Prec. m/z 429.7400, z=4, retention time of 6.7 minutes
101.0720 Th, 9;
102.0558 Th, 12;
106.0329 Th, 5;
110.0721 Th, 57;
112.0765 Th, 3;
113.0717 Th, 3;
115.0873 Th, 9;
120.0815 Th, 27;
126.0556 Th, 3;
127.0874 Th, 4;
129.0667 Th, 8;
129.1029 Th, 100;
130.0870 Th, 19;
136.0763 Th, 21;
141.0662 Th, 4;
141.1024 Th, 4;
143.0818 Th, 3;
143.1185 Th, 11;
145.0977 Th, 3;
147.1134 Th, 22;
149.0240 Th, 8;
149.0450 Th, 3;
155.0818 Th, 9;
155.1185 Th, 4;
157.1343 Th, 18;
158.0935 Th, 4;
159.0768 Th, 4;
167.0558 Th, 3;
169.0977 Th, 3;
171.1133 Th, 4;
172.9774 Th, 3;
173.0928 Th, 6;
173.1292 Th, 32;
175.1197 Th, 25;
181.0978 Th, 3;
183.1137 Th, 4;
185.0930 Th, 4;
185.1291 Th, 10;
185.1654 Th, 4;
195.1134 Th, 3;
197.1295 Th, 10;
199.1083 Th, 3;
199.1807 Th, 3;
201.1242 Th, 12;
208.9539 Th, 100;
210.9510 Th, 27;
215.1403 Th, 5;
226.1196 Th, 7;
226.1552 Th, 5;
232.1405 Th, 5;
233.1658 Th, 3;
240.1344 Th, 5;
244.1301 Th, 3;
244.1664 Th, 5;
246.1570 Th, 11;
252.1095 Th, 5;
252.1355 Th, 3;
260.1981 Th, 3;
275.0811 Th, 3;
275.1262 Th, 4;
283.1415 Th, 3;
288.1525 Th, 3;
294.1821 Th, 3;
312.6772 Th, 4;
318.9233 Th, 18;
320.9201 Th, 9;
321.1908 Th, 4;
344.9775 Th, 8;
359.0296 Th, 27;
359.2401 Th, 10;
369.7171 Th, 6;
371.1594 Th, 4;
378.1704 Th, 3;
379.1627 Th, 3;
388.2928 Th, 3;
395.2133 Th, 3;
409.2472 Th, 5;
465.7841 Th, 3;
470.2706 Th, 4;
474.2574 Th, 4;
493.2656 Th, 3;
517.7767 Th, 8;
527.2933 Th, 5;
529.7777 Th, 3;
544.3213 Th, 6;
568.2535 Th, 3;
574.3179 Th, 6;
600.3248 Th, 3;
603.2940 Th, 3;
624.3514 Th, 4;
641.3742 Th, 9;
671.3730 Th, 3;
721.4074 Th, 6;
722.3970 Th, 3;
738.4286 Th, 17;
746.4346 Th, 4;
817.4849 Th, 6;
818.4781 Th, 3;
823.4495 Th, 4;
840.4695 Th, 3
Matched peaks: 110.0721 H immonium, 120.0815 F immonium, 175.1197 y1, 738.4286 y7, 246.1570 y2, 359.2401 y3, 641.3742 y6, 101.0720 Q immonium, 544.3213 y5, 721.4074 y7-NH3, 369.7171 y7^2, 527.2933 y5-NH3, 158.0935 y1-NH3, 624.3514 y6-NH3, 823.4495 b7-H2O, 470.2706 y4-NH3, 312.6772 y6-NH3^2, 321.1908 y6^2, 252.1355 int(PPG), 283.1415 int(PGQ), 199.1083 b2-NH3, 529.7777 b9-NH3^2
Putative peptide: KSLFIN[Deamidated]HHPPGQIAR
Chance of being right: 85%
Close rivals: KSLFINHHPPGQIAR isolated at M+1 (confidence 5%)
Either deamidation, or the instrument picked a heavier isotope.
Modified residues: deamidation on N6; Elemental formula: C78H122N24O20; Monoisotopic mass: 1714.9267 Da; Precursor mass error: +2.4 ppm; Bond coverage: 6 of 14; From protein: Cyclin-Y (CCNY, Q8ND76); Precursor neutral mass: 1714.931 Da; Residues the ladder does not order: K1-H8, G11-Q12

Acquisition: The sample comes from Homo sapiens. Recorded for this sample: material: peripheral blood mononuclear cells; treatment: inflammatory stimulation; extract: nuclear proteins; method: Q Exactive LC-MS/MS. Peptides were produced with trypsin as the protease. Fragmentation used: HCD.